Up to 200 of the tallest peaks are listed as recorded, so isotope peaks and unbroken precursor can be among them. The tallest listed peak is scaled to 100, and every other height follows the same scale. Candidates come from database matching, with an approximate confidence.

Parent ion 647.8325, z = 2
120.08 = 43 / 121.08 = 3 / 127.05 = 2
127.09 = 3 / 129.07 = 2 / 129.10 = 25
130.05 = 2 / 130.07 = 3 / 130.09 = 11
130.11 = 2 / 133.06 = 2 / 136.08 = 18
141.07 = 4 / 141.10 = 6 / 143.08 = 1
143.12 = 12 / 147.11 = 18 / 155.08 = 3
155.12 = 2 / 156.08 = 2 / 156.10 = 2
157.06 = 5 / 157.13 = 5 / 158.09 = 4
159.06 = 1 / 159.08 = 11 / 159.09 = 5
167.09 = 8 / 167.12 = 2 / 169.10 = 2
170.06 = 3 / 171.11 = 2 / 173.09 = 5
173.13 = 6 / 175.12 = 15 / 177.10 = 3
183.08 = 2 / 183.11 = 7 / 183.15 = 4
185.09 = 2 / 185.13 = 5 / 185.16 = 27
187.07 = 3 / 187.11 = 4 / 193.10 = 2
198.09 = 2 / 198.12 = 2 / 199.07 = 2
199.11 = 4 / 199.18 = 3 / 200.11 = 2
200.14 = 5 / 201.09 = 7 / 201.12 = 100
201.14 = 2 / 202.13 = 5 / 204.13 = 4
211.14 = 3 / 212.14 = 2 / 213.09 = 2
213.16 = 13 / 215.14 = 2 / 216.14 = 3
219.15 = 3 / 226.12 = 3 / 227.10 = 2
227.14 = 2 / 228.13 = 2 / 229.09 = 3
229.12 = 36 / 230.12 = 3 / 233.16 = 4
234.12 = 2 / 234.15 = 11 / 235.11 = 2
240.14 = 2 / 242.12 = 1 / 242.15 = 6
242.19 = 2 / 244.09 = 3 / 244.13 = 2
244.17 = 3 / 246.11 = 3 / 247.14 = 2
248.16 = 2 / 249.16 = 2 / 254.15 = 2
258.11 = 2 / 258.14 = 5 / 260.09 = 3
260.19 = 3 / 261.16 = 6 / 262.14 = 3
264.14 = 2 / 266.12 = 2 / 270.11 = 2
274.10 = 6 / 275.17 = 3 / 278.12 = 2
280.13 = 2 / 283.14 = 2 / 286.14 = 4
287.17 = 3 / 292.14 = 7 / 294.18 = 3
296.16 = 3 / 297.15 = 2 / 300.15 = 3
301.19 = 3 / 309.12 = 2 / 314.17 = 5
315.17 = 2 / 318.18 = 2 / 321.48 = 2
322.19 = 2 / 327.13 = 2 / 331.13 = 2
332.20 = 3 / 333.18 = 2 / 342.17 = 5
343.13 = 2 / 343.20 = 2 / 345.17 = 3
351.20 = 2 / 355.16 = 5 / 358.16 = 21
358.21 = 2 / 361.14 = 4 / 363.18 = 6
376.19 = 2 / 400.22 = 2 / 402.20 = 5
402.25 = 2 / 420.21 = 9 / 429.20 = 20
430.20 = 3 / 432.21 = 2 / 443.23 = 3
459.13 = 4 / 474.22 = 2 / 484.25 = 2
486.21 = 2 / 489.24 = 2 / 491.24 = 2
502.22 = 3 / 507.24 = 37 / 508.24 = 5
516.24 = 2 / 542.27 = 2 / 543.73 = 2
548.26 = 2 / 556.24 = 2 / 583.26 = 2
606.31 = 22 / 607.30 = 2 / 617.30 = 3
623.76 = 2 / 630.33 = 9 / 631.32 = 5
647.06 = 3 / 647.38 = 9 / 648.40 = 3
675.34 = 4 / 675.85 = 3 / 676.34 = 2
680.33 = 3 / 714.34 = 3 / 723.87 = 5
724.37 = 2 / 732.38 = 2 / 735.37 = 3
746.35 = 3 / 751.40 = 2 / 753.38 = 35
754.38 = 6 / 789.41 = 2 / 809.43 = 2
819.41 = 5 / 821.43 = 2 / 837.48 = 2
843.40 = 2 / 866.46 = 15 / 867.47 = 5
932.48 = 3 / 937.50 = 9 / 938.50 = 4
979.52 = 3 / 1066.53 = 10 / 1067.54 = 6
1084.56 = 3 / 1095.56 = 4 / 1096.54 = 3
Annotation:
147.11: y1+
234.15: y2+
420.21: y3+
507.24: y4+
606.31: y5+
753.38: y6+
866.46: y7+
937.50: y8+
1066.53: y9+
229.12: b2+
358.16: b3+
429.20: b4+
129.10: y1-H2O+
130.09: y1-NH3+
216.14: y2-H2O+
402.20: y3-H2O+
489.24: y4-H2O+
735.37: y6-H2O+
201.12: a2+
157.13: internal-AL-CO
169.10: internal-VS-H2O
173.09: internal-EA-CO
183.08: internal-EA-H2O
185.13: internal-AL
187.11: internal-VS
201.09: internal-EA
219.15: internal-FV-CO
233.16: internal-LF-CO
246.11: internal-SE[Carbamidomethyl]-CO
247.14: internal-FV
261.16: internal-LF
274.10: internal-SE[Carbamidomethyl]
296.16: internal-IEA-H2O
314.17: internal-IEA
332.20: internal-ALF
361.14: internal-SE[Carbamidomethyl]S
120.08: immonium F
121.08: immonium F isotope
202.13: a2+ isotope
230.12: b2+ isotope
430.20: b4+ isotope
508.24: y4+ isotope
754.38: y6+ isotope
867.47: y7+ isotope
938.50: y8+ isotope
1067.54: y9+ isotope
Candidate: DIEALFVSE[Carbamidomethyl]SK (confidence 75%); else other (confidence 25%)
Observed mass: 1293.650 Da

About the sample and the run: Protease: trypsin. Mass spectrometer: Q Exactive HF. Fragmentation method: HCD.